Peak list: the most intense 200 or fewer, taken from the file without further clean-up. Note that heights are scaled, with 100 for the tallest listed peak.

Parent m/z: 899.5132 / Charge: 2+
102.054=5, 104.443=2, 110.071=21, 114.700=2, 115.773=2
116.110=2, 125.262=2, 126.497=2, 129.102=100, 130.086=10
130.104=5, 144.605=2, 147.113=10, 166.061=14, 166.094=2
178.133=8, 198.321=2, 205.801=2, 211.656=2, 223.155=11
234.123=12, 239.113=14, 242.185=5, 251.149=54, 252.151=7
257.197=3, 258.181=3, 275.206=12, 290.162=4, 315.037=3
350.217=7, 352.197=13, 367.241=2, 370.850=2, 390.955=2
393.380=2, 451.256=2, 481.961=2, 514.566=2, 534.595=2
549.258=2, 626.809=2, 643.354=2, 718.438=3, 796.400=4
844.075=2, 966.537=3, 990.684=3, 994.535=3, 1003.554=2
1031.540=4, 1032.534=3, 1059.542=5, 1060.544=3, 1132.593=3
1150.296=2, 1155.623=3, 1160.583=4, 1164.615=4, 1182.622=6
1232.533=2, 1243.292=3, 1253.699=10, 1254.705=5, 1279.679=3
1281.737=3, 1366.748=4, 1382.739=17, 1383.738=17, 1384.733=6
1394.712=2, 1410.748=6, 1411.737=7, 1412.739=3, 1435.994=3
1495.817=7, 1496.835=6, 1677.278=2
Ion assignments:
y(1) +K: 147.113
y(2) +K: 275.206
b(2) +LH: 251.149
b(3) +T: 352.197
b(6) +PLR: 718.438
b(8) +FE: 994.535
b(10) +ST: 1182.622
b(12) +VE: 1410.748
y(1)-18: 129.102
y(1)-17: 130.086
y(2)-18: 257.197
y(2)-17: 258.181
b(10)-18: 1164.615
a(2): 223.155
a(12): 1382.739
int(PLR): 367.241
int(PLRFE): 643.354
imm. E: 102.054
imm. H: 110.071
y(1)-18 13C: 130.104
b(2) 13C: 252.151
a(12) 13C: 1383.738
a(12) 13C2: 1384.733
What it could be:
1. LHTPLRFESTVELKK, very high, 99%
Molecular formula: C82H136N22O23 | Calculated monoisotopic mass: 1797.0149 Da | Precursor error: -1.7 ppm | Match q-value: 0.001 | Neutral mass: 1797.012 Da

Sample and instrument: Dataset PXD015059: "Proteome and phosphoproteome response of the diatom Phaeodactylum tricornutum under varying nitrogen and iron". Conditions of this sample: organism: Phaeodactylum tricornutum; material: cells. Proteins were digested with trypsin. For these measurements the instrument was LTQ Orbitrap Velos.